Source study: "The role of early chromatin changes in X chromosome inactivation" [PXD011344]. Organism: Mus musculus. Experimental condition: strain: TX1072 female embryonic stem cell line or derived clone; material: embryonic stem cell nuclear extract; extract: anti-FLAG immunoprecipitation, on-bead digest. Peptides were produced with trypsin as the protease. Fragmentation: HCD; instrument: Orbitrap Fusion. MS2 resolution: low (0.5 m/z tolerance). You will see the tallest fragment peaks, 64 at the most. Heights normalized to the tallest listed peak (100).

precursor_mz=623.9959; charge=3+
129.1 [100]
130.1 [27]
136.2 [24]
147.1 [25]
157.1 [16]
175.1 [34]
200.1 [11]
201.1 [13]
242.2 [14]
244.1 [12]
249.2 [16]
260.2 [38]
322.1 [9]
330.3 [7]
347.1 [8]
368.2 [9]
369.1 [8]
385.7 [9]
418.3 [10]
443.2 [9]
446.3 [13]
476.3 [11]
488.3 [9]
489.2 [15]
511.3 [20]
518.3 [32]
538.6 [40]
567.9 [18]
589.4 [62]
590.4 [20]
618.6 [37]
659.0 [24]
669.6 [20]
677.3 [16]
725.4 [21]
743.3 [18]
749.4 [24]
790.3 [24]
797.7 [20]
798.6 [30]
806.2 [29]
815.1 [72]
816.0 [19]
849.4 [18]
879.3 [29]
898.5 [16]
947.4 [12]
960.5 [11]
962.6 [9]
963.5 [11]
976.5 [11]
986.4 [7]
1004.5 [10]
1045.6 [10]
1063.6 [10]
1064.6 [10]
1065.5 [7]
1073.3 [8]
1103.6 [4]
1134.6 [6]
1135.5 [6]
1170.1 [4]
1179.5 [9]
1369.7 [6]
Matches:
#1 LKAQLHDTNMELTDLK (99%)
Mods: none; Cleavages seen: 11 of 15; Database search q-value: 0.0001; Protein match: Protein phosphatase 1 regulatory subunit 12A (Ppp1r12a, Q9DBR7); Position in protein: 945-960; Measured neutral mass: 1868.966 Da; Order not fixed by the main ion series: Q4-L5, D7-T8, M10-E11, T13-D14
Annotation: y1-H2O 129.1; y14++ 815.1; y5 589.4; y2 260.2; y15++ 879.3; y1 147.1; y11++ 659.0; b9++ 511.3; b10-H2O++ 567.9; y7 849.4; b3++ 157.1; b2 242.2; y4 476.3; y8 963.5; y10 1179.5; b10-H2O 1134.6